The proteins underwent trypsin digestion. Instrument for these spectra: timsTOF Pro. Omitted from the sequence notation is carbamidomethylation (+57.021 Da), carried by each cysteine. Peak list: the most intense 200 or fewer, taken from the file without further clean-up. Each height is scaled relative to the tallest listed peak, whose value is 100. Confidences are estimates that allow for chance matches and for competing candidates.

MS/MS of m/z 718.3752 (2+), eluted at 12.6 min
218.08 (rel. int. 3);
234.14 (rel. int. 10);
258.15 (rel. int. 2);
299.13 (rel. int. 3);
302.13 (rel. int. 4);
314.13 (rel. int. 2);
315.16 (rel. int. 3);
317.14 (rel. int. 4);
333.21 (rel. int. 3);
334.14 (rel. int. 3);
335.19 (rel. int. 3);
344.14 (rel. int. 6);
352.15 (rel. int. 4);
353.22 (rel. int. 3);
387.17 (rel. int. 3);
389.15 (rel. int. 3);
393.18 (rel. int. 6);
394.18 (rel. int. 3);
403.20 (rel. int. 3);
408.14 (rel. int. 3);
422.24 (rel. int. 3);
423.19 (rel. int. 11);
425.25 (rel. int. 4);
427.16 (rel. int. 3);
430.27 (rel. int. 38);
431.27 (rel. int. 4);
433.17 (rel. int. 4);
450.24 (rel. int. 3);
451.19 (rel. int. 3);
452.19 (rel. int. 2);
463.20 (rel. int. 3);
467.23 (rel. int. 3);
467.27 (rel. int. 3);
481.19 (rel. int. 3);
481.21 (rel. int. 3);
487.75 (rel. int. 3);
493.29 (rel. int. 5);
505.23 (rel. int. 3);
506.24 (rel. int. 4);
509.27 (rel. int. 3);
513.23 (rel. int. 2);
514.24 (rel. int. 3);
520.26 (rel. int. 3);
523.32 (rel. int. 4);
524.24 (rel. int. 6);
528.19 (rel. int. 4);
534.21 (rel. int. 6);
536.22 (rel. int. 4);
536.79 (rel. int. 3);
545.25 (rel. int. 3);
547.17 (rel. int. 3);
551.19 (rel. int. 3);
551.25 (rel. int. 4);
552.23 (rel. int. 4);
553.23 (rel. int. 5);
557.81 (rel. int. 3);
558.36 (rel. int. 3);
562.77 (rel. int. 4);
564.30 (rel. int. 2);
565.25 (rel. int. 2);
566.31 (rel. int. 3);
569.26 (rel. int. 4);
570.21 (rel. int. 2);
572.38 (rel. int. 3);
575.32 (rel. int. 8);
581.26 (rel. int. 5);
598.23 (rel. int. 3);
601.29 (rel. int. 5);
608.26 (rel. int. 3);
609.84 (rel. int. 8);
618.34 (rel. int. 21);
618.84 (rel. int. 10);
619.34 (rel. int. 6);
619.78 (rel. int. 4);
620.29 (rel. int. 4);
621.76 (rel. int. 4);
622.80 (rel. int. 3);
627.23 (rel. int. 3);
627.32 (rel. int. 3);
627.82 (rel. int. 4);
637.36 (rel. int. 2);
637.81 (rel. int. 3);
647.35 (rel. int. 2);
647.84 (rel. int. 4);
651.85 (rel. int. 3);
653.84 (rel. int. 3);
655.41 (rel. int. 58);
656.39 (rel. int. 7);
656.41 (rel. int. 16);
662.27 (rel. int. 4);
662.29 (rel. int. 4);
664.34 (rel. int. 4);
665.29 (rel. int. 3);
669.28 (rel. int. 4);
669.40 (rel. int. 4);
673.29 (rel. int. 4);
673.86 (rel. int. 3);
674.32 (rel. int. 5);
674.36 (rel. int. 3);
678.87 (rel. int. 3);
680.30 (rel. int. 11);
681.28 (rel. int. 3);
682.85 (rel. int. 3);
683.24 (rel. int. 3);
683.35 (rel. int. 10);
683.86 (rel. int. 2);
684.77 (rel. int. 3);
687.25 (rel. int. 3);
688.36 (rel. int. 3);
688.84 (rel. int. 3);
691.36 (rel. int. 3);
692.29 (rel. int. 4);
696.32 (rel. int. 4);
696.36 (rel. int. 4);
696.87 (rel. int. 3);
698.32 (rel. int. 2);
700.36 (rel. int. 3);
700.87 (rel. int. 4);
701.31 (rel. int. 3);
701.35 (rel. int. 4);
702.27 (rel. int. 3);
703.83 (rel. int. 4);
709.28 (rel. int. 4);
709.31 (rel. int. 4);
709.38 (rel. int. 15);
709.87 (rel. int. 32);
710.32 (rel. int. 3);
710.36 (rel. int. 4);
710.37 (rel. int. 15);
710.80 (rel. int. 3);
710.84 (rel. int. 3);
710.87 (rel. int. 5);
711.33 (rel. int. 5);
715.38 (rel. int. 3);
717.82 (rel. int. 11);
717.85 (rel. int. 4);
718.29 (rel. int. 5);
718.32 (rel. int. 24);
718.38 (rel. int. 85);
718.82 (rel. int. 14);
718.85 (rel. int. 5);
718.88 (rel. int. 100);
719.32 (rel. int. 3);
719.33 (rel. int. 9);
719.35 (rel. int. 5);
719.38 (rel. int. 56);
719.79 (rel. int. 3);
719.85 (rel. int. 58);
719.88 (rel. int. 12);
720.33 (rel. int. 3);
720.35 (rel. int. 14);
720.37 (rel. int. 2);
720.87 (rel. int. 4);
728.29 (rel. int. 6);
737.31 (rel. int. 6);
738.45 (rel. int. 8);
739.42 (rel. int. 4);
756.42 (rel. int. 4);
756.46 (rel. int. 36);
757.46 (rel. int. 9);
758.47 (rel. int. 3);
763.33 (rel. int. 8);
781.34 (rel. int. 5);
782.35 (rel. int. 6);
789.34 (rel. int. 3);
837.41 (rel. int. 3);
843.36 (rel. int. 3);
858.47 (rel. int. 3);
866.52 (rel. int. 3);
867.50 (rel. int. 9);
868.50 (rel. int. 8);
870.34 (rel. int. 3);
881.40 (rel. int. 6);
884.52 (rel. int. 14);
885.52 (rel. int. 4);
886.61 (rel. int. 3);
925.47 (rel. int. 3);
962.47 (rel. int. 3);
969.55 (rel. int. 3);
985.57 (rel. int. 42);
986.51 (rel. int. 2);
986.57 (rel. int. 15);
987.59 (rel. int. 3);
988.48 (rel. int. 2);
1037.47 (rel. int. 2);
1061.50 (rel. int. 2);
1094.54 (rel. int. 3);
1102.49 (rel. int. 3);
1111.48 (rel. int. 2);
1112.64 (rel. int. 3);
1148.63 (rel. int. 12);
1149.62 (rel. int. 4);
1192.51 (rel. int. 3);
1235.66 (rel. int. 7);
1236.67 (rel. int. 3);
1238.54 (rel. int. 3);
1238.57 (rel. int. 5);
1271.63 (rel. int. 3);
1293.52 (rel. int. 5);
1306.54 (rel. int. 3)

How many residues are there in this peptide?
13 residues long.

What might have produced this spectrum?
1) AESYTQTPKPVSK	99%

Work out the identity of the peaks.
  718.88 prec^2 isotope
  718.38 prec^2
  655.41 y6
  985.57 y9
  430.27 y4
  756.46 y7
  709.87 prec-17^2
  618.34 y11^2
  656.41 y6 isotope
  986.57 y9 isotope
  710.37 prec-17^2 isotope
  709.38 prec-18^2
  884.52 y8
  1148.63 y10
  423.19 a4
  680.30 b6
  618.84 y11^2 isotope
  234.14 y2
  867.50 y8-17
  757.46 y7 isotope
  868.50 y8-17 isotope
  763.33 b7-18
  738.45 y7-18
  1235.66 y11
  393.18 internal-YTQ
  534.21 b5-18
  619.34 y11^2 2nd isotope
  524.24 a5
  493.29 y9^2
  781.34 b7
  710.87 prec-17^2 2nd isotope
  433.17 b4-18
  885.52 y8 isotope
  662.29 b6-18
  739.42 y7-17
  552.23 b5
  352.15 internal-SYT
  431.27 y4 isotope
  333.21 y3
  451.19 b4
  566.31 y10-17^2
  334.14 internal-SYT-18
  1236.67 y11 isotope
  866.52 y8-18
  1271.63 b12-18
  673.86 y12-18^2
  674.36 y12-18^2 isotope
  682.85 y12^2
  558.36 y5
  988.48 b9-18

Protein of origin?
Dolichyl-diphosphooligosaccharide--protein glycosyltransferase subunit 1 (XAT740_LOCUS2126, A0A813RRC5, Adineta ricciae), residues 974 to 986; number of other genes with the same peptide: 2.